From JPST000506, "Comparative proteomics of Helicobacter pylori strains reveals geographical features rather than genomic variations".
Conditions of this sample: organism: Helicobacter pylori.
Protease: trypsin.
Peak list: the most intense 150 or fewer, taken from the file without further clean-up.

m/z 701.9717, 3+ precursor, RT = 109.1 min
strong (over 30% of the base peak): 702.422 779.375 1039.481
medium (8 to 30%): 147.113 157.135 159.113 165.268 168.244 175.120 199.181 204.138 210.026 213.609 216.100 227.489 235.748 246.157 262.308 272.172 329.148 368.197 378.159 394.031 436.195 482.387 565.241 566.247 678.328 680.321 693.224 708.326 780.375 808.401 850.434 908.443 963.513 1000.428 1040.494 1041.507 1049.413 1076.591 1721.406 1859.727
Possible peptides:
- NENNERYEFETIEC[Carbamidomethyl]TR [highly likely]
Modifications: carbamidomethylation on C14
Monoisotopic mass: 2102.8963 Da
Error: -1.5 ppm
Cleavages seen: 5 of 15
Specificity: one end was not made by the enzyme
Order not shown by the fragments: N1-E10, C14-T15
Peaks accounted for:
175.120  y1
216.100  a2
436.195  y3
565.241  y4
566.247  y4 isotope
678.328  y5
779.375  y6
780.375  y6 isotope